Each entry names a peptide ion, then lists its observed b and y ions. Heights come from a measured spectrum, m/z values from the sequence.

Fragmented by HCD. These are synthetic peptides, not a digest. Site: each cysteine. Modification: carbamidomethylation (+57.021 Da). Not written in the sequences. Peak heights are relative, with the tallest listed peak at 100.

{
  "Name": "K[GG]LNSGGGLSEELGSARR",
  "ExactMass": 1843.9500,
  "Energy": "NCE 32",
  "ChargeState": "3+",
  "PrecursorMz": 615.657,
  "ions": [
  {"mass": 175.12, "height": 4, "ion": "y1"},
  {"mass": 330.20, "height": 2, "ion": "y6^2+"},
  {"mass": 356.23, "height": 5, "ion": "b2"},
  {"mass": 394.72, "height": 2, "ion": "y7^2+"},
  {"mass": 470.27, "height": 3, "ion": "b3"},
  {"mass": 502.76, "height": 1, "ion": "y9^2+"},
  {"mass": 546.31, "height": 2, "ion": "y5"},
  {"mass": 557.30, "height": 1, "ion": "b4"},
  {"mass": 587.81, "height": 2, "ion": "y11^2+"},
  {"mass": 616.32, "height": 8, "ion": "y12^2+"},
  {"mass": 644.83, "height": 15, "ion": "y13^2+"},
  {"mass": 659.39, "height": 1, "ion": "y6"},
  {"mass": 688.35, "height": 29, "ion": "y14^2+"},
  {"mass": 745.37, "height": 100, "ion": "y15^2+"},
  {"mass": 788.44, "height": 1, "ion": "y7"},
  {"mass": 801.91, "height": 30, "ion": "y16^2+"}
]
}

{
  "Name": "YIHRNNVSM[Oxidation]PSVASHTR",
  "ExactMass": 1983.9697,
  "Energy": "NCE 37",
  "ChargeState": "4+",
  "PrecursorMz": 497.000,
  "ions": [
  {"mass": 175.12, "height": 16, "ion": "y1"},
  {"mass": 207.12, "height": 11, "ion": "y3^2+"},
  {"mass": 250.63, "height": 10, "ion": "y4^2+"},
  {"mass": 276.17, "height": 15, "ion": "y2"},
  {"mass": 277.15, "height": 8, "ion": "b2"},
  {"mass": 286.15, "height": 11, "ion": "y5^2+"},
  {"mass": 335.69, "height": 3, "ion": "y6^2+"},
  {"mass": 342.68, "height": 2, "ion": "b5^2+"},
  {"mass": 379.20, "height": 2, "ion": "y7^2+"},
  {"mass": 399.70, "height": 24, "ion": "b6^2+"},
  {"mass": 413.23, "height": 18, "ion": "y3"},
  {"mass": 414.21, "height": 9, "ion": "b3"},
  {"mass": 427.73, "height": 17, "ion": "y8^2+"},
  {"mass": 439.21, "height": 1, "ion": "b11^3+"},
  {"mass": 449.24, "height": 18, "ion": "b7^2+"},
  {"mass": 492.75, "height": 26, "ion": "b8^2+"},
  {"mass": 500.26, "height": 50, "ion": "y4"},
  {"mass": 566.27, "height": 16, "ion": "b9^2+"},
  {"mass": 570.31, "height": 2, "ion": "b4"},
  {"mass": 571.29, "height": 100, "ion": "y5"},
  {"mass": 604.29, "height": 1, "ion": "b16^3+"},
  {"mass": 658.31, "height": 2, "ion": "b11^2+"},
  {"mass": 670.36, "height": 42, "ion": "y6"},
  {"mass": 684.36, "height": 2, "ion": "b5"},
  {"mass": 757.40, "height": 24, "ion": "y7"},
  {"mass": 798.40, "height": 11, "ion": "b6"},
  {"mass": 854.45, "height": 41, "ion": "y8"},
  {"mass": 897.47, "height": 5, "ion": "b7"},
  {"mass": 984.50, "height": 3, "ion": "b8"},
  {"mass": 1131.54, "height": 2, "ion": "b9"}
]
}

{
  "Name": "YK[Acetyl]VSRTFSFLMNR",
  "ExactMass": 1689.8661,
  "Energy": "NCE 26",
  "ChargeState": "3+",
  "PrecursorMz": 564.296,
  "ions": [
  {"mass": 289.16, "height": 2, "ion": "y2"},
  {"mass": 334.18, "height": 15, "ion": "b2"},
  {"mass": 338.69, "height": 1, "ion": "b5^2+"},
  {"mass": 340.68, "height": 1, "ion": "y5^2+"},
  {"mass": 389.22, "height": 3, "ion": "b6^2+"},
  {"mass": 420.20, "height": 9, "ion": "y3"},
  {"mass": 433.24, "height": 2, "ion": "b3"},
  {"mass": 462.75, "height": 2, "ion": "b7^2+"},
  {"mass": 506.27, "height": 3, "ion": "b8^2+"},
  {"mass": 533.29, "height": 7, "ion": "y4"},
  {"mass": 579.80, "height": 1, "ion": "b9^2+"},
  {"mass": 586.31, "height": 2, "ion": "y9^2+"},
  {"mass": 629.82, "height": 24, "ion": "y10^2+"},
  {"mass": 679.36, "height": 100, "ion": "y11^2+"},
  {"mass": 680.35, "height": 8, "ion": "y5"},
  {"mass": 764.41, "height": 26, "ion": "y12^2+"},
  {"mass": 767.39, "height": 9, "ion": "y6"},
  {"mass": 777.43, "height": 1, "ion": "b6"},
  {"mass": 924.49, "height": 2, "ion": "b7"},
  {"mass": 1011.53, "height": 2, "ion": "b8"},
  {"mass": 1158.59, "height": 2, "ion": "b9"}
]
}

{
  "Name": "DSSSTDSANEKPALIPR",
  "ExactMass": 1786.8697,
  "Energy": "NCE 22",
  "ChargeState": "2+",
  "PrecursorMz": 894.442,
  "ions": [
  {"mass": 175.12, "height": 3, "ion": "y1"},
  {"mass": 272.17, "height": 60, "ion": "y2"},
  {"mass": 377.13, "height": 2, "ion": "b4"},
  {"mass": 385.26, "height": 25, "ion": "y3"},
  {"mass": 478.18, "height": 2, "ion": "b5"},
  {"mass": 498.34, "height": 4, "ion": "y4"},
  {"mass": 569.38, "height": 4, "ion": "y5"},
  {"mass": 593.20, "height": 16, "ion": "b6"},
  {"mass": 598.34, "height": 54, "ion": "y11^2+"},
  {"mass": 655.86, "height": 6, "ion": "y12^2+"},
  {"mass": 666.43, "height": 91, "ion": "y6"},
  {"mass": 680.24, "height": 7, "ion": "b7"},
  {"mass": 706.38, "height": 10, "ion": "y13^2+"},
  {"mass": 749.90, "height": 15, "ion": "y14^2+"},
  {"mass": 751.27, "height": 7, "ion": "b8"},
  {"mass": 793.41, "height": 19, "ion": "y15^2+"},
  {"mass": 794.52, "height": 31, "ion": "y7"},
  {"mass": 836.93, "height": 100, "ion": "y16^2+"},
  {"mass": 865.32, "height": 6, "ion": "b9"},
  {"mass": 923.57, "height": 8, "ion": "y8"},
  {"mass": 994.36, "height": 26, "ion": "b10"},
  {"mass": 1037.61, "height": 17, "ion": "y9"},
  {"mass": 1108.65, "height": 9, "ion": "y10"},
  {"mass": 1122.45, "height": 17, "ion": "b11"},
  {"mass": 1195.68, "height": 15, "ion": "y11"},
  {"mass": 1290.54, "height": 3, "ion": "b13"},
  {"mass": 1310.71, "height": 6, "ion": "y12"},
  {"mass": 1403.63, "height": 10, "ion": "b14"},
  {"mass": 1498.79, "height": 2, "ion": "y14"},
  {"mass": 1516.71, "height": 23, "ion": "b15"}
]
}

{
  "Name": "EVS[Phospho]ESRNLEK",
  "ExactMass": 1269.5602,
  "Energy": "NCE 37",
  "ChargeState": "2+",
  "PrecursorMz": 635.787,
  "ions": [
  {"mass": 147.11, "height": 100, "ion": "y1"},
  {"mass": 229.12, "height": 8, "ion": "b2"},
  {"mass": 276.16, "height": 31, "ion": "y2"},
  {"mass": 373.71, "height": 15, "ion": "y6^2+"},
  {"mass": 389.24, "height": 11, "ion": "y3"},
  {"mass": 438.23, "height": 7, "ion": "y7^2+"},
  {"mass": 503.28, "height": 9, "ion": "y4"},
  {"mass": 659.38, "height": 10, "ion": "y5"},
  {"mass": 746.42, "height": 55, "ion": "y6"},
  {"mass": 875.46, "height": 21, "ion": "y7"},
  {"mass": 1042.46, "height": 3, "ion": "y8"}
]
}

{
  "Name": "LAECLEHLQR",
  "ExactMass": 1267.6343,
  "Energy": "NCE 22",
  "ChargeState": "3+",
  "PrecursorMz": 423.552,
  "ions": [
  {"mass": 175.12, "height": 3, "ion": "y1"},
  {"mass": 185.13, "height": 18, "ion": "b2"},
  {"mass": 277.16, "height": 2, "ion": "y4^2+"},
  {"mass": 303.18, "height": 3, "ion": "y2"},
  {"mass": 341.69, "height": 2, "ion": "y5^2+"},
  {"mass": 398.23, "height": 3, "ion": "y6^2+"},
  {"mass": 416.26, "height": 4, "ion": "y3"},
  {"mass": 478.24, "height": 17, "ion": "y7^2+"},
  {"mass": 542.76, "height": 71, "ion": "y8^2+"},
  {"mass": 553.32, "height": 7, "ion": "y4"},
  {"mass": 578.28, "height": 100, "ion": "y9^2+"},
  {"mass": 682.36, "height": 5, "ion": "y5"},
  {"mass": 795.45, "height": 4, "ion": "y6"},
  {"mass": 955.48, "height": 1, "ion": "y7"}
]
}

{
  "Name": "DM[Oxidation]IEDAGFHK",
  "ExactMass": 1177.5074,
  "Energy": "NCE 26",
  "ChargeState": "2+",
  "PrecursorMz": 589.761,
  "ions": [
  {"mass": 147.11, "height": 8, "ion": "y1"},
  {"mass": 263.07, "height": 100, "ion": "b2"},
  {"mass": 284.17, "height": 12, "ion": "y2"},
  {"mass": 376.15, "height": 21, "ion": "b3"},
  {"mass": 431.24, "height": 3, "ion": "y3"},
  {"mass": 458.73, "height": 7, "ion": "y8^2+"},
  {"mass": 488.26, "height": 12, "ion": "y4"},
  {"mass": 505.20, "height": 8, "ion": "b4"},
  {"mass": 532.25, "height": 16, "ion": "y9^2+"},
  {"mass": 559.30, "height": 24, "ion": "y5"},
  {"mass": 620.22, "height": 5, "ion": "b5"},
  {"mass": 674.33, "height": 34, "ion": "y6"},
  {"mass": 691.26, "height": 2, "ion": "b6"},
  {"mass": 748.28, "height": 1, "ion": "b7"},
  {"mass": 803.37, "height": 70, "ion": "y7"},
  {"mass": 895.35, "height": 2, "ion": "b8"},
  {"mass": 916.45, "height": 82, "ion": "y8"},
  {"mass": 1032.41, "height": 6, "ion": "b9"}
]
}